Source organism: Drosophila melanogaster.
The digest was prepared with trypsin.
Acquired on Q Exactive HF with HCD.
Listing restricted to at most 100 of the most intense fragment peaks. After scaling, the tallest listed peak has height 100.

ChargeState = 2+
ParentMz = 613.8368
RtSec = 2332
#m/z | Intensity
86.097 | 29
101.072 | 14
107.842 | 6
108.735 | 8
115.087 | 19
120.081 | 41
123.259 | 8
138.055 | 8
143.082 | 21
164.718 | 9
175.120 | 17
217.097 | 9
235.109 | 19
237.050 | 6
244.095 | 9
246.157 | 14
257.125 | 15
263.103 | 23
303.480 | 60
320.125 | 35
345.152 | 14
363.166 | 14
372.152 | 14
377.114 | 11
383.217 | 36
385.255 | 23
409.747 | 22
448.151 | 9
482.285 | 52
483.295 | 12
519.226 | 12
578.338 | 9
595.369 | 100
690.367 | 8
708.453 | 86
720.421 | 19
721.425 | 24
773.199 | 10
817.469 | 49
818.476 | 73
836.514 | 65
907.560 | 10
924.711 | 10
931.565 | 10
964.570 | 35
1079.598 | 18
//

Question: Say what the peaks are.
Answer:
mz,ion
595.369,y5
708.453,y6
836.514,y7
482.285,y4
120.081,F immonium
383.217,y3
320.125,b3
964.570,y9
86.097,L/I immonium
263.103,b2
235.109,a2
1079.598,y10
175.120,y1
257.125,internal-GAQ
246.157,y2
372.152,internal-DGAQ
101.072,Q immonium
519.226,b5
578.338,y5-NH3
244.095,internal-DGA

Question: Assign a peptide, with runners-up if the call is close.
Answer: FDGAQIIVHAR 99%

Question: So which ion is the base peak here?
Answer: You are looking at y5 at m/z 595.369, which corresponds to the last 5 residues (IVHAR), charge 1+.

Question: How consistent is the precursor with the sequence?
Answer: Using the theoretical m/z of 613.8357, one obtains an error of +1.9 ppm.